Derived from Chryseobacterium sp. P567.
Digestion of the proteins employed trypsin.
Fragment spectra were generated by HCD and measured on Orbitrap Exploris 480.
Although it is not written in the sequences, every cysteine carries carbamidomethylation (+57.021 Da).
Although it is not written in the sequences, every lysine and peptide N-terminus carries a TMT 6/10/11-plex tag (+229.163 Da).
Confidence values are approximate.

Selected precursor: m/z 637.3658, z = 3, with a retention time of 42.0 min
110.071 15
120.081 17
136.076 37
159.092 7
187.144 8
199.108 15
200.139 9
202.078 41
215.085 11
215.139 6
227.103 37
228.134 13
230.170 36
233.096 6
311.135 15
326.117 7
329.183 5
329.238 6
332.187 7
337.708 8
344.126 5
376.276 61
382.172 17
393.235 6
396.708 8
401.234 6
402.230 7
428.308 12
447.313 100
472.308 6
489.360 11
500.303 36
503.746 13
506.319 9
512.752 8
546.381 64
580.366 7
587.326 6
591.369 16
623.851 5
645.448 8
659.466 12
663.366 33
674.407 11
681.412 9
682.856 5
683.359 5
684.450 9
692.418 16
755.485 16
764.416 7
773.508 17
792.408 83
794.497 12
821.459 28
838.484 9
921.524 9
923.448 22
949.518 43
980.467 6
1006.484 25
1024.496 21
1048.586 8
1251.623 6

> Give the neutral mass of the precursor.
By the relation M = (m/z − 1.00728) × 3, M is 1909.076 Da.

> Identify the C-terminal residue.
Lysine, i.e. K.

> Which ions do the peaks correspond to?
376.28 = y1 +K, 447.31 = y2 +A, 546.38 = y3 +V, 659.47 = y4 +L, 773.51 = y5 +N, 401.23 = b2 +GN, 500.30 = b3 +V, 663.37 = b4 +Y, 792.41 = b5 +E, 923.45 = b6 +M, 1024.50 = b7 +T, 1251.62 = b9 +LN, 1006.48 = b7-H2O, 472.31 = a3, 764.42 = a5, 187.14 = TL-CO internal, 200.14 = LN-CO internal, 215.09 = MT-H2O internal, 215.14 = TL internal, 228.13 = LN internal, 233.10 = MT internal, 329.18 = TLN internal, 136.08 = immonium Y, 230.17 = intact tag

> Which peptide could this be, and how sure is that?
GNVYEMTLNLVAK - 99%

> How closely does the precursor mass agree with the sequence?
The calculated value is m/z 637.3656, and the resulting error is +0.4 ppm.

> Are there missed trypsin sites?
No missed cleavages.

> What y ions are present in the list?
y1, y2, y3, y4 and y5.